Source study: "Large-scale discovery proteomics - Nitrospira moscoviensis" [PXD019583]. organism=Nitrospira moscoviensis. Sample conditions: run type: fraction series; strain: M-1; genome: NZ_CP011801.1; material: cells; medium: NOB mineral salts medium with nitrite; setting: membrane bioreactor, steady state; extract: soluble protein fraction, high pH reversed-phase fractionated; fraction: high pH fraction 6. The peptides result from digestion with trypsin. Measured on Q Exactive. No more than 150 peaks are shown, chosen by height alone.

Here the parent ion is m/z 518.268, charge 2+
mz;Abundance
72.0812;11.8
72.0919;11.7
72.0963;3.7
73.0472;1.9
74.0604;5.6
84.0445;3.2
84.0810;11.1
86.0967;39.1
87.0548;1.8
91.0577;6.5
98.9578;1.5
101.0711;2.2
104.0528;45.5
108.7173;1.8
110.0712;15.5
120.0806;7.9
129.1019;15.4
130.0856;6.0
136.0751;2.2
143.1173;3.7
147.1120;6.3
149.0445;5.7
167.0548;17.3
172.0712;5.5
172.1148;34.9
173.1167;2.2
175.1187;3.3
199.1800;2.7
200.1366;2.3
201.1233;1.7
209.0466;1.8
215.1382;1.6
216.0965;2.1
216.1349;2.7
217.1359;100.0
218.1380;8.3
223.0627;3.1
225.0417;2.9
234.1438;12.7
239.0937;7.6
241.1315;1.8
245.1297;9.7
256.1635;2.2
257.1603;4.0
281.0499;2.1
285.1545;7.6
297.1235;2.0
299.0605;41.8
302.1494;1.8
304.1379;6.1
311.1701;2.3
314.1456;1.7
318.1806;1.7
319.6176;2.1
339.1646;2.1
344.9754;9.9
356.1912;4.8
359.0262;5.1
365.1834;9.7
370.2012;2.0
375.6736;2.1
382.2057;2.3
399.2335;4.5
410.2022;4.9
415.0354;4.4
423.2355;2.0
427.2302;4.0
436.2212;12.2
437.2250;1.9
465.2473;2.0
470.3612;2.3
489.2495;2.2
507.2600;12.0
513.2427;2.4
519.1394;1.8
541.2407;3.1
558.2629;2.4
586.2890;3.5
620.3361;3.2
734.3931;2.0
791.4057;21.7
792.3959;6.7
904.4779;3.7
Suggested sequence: MIGNIAAMSK
P(correct): 99%
Alternative assignments: none
Modified residues: none; Elemental formula: C43H78N12O13S2; Matched intensity: 54%; Cleavages seen: 9 of 9; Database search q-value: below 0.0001; Taxon: Nitrospira moscoviensis; Measured neutral mass: 1034.521 Da; Order not shown by the fragments: none
Peak identities: 84.0810 -> imm K-NH3, 86.0967 -> imm L/I, 87.0548 -> imm N, 104.0528 -> imm M, 129.1019 -> y1-H2O, 130.0856 -> y1-NH3, 147.1120 -> y1, 172.0712 -> internal GN, 216.1349 -> y2-H2O, 217.1359 -> a2, 218.1380 -> a2 isotope, 234.1438 -> y2, 245.1297 -> b2, 256.1635 -> internal IAA, 285.1545 -> internal IGN, 302.1494 -> b3, 356.1912 -> internal GNIA, 365.1834 -> y3, 436.2212 -> y4, 437.2250 -> y4 isotope, 489.2495 -> y5-H2O, 507.2600 -> y5, 620.3361 -> y6, 734.3931 -> y7, 791.4057 -> y8, 904.4779 -> y9